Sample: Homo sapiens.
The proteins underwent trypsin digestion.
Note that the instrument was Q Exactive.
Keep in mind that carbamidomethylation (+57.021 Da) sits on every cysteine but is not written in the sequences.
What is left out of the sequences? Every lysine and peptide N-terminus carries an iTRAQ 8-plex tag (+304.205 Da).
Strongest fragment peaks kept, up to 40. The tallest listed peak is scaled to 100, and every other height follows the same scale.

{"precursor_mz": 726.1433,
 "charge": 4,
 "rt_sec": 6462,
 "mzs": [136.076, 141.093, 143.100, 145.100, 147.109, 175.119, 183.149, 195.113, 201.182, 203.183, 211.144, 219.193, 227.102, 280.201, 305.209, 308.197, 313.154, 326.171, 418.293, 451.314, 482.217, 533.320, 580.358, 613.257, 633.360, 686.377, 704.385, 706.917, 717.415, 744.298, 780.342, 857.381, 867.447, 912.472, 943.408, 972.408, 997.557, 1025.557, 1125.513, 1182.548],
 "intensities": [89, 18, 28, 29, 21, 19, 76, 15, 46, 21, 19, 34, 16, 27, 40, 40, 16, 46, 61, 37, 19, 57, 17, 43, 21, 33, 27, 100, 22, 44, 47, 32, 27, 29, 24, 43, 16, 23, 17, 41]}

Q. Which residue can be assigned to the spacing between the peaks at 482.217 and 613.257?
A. Delta = 131.040; match: methionine (M) (residue mass 131.040).

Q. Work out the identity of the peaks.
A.
- 136.076: imm(Y)
- 175.119: y1+
- 183.149: PI-CO internal
- 195.113: PP internal
- 211.144: PI internal
- 305.209: whole tag
- 308.197: PPI internal
- 326.171: PLD internal
- 418.293: b1+
- 482.217: y3+
- 533.320: b2+
- 613.257: y4+
- 633.360: PPIPLD internal
- 686.377: b4-H2O+
- 704.385: b4+
- 706.917: b7++
- 744.298: y5+
- 857.381: y6+
- 867.447: b5+
- 972.408: y7+
- 1182.548: y9+

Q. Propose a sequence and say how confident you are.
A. LDGNYLKPPIPLDLMMCFR (prob. 99%)

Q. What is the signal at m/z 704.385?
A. Peak at m/z 704.385, assigned b4+: the first 4 residues (LDGN), charge 1+.

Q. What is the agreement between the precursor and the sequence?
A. Computed m/z 726.1467, giving -4.7 ppm error.